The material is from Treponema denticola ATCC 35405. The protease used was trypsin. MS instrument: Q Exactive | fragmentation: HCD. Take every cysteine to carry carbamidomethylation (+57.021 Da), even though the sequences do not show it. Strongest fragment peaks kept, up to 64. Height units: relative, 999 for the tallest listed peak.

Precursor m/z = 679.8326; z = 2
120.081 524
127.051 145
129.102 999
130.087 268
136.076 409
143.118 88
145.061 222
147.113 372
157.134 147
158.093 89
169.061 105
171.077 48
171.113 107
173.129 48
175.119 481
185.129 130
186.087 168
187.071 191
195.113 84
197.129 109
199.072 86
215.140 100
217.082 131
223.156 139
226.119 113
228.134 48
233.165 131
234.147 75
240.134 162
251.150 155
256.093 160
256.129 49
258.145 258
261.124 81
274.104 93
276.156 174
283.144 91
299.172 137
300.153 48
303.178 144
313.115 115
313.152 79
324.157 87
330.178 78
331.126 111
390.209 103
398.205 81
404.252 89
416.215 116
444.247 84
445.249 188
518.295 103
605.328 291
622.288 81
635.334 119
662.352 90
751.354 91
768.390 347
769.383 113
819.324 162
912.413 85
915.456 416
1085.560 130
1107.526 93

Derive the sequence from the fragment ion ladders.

With a charge of 2+, the precursor at m/z 679.8326 amounts to 1357.651 Da as a neutral molecule.

y ions read from the C-terminal end; the starting point is water plus a proton (19.018):
y1 147.113: +128.095 = K
y2 276.156: +129.043 = E
y3 404.252: +128.096 = K
y4 518.295: +114.043 = N
y5 605.328: +87.033 = S
y6 768.390: +163.062 = Y
y7 915.456: +147.066 = F
y9 1085.560: +170.104 = a gap, perhaps A + V, or G + L/I
Delta (MH+ - last y): 273.10 = a gap, perhaps C(+57.02) + L/I, or S + W

b-ion series, N-terminus onward, starting at 1.007 (a proton):
b2 145.061: +144.054 = a gap, perhaps G + S
b3 274.104: +129.043 = E
b4 331.126: +57.022 = G

b 331.126 plus y 915.456 differs from the neutral mass plus two protons by 113.08 = L/I

These steps get as far as {144.054}EGLFYSNKEK, leaving the gaps open. Leu and Ile weigh the same, so both are written L.

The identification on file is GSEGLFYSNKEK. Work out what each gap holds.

GS weighs 144.053, for the gap of 144.054.
The peptide's calculated mass is 1357.651 Da.

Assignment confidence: 99%
Annotated peaks: imm F 120.081 | b2-H2O 127.051 | y1-H2O 129.102 | y1-NH3 130.087 | imm Y 136.076 | int. GL-CO 143.118 | b2 145.061 | y1 147.113 | int. EG-H2O 169.061 | int. GL 171.113 | int. EG 187.071 | int. SE-H2O 199.072 | int. SE 217.082 | b3-H2O 256.093 | y2-H2O 258.145 | b3 274.104 | y2 276.156 | b4-H2O 313.115 | int. SNK 330.178 | b4 331.126 | y3 404.252 | y4 518.295 | y5 605.328 | y6 768.390 | y7 915.456 | y9 1085.560